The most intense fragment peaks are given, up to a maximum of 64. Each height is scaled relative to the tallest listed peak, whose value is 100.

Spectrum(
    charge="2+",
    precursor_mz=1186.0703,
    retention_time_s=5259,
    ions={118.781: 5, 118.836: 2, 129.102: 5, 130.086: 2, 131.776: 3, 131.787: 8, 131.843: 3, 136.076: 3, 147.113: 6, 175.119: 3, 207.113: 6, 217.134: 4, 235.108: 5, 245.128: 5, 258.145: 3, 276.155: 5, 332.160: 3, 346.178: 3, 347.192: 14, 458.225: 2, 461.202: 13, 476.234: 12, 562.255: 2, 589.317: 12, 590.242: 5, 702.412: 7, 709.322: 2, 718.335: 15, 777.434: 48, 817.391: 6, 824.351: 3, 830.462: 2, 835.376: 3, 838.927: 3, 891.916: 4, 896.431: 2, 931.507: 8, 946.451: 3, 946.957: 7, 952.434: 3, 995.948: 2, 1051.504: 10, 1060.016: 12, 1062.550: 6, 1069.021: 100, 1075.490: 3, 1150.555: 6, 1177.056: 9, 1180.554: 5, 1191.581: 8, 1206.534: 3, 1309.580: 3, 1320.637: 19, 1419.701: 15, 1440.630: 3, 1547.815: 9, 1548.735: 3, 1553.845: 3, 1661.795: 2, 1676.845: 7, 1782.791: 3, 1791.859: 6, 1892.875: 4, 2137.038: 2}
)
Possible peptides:
1. AYPFTDEKVEEMTQILEAEK [0.99]
Calculated monoisotopic mass: 2370.1301 Da; Intensity explained: 79%; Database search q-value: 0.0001
Assignments:
129.102 y1-H2O
130.086 y1-NH3
136.076 immonium Y
147.113 y1
207.113 a2
217.134 PF-CO internal
235.108 b2
245.128 PF internal
258.145 y2-H2O
276.155 y2
332.160 b3
346.178 PFT internal
347.192 y3
458.225 y4-H2O
461.202 PFTD internal
476.234 y4
562.255 b5-H2O
589.317 y5
590.242 PFTDE internal
702.412 y6
718.335 PFTDEK internal
824.351 b7
830.462 y7
835.376 b14++
838.927 y14++
891.916 b15++
896.431 y15++
931.507 y8
946.957 y16++
952.434 b8
1051.504 b9
1060.016 y18-H2O++
1062.550 y9
1069.021 y18++
1150.555 y19++
1177.056 precursor-H2O++
1180.554 b10
1191.581 y10
1309.580 b11
1320.637 y11
1419.701 y12
1440.630 b12
1547.815 y13
1676.845 y14
1791.859 y15
2137.038 y18

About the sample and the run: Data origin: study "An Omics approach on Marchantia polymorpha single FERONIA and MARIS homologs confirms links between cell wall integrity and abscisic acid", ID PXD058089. Sample species: Marchantia polymorpha. Conditions of this sample: run type: fraction series; material: thallus with rhizoids; pooled conditions: Tak-1, Tak-2, Mpfer-1, Mpmri-1; extract: strong cation exchange fractionation; fraction: SCX fraction 7. For digestion, trypsin was used. Acquired on Q Exactive Plus with HCD.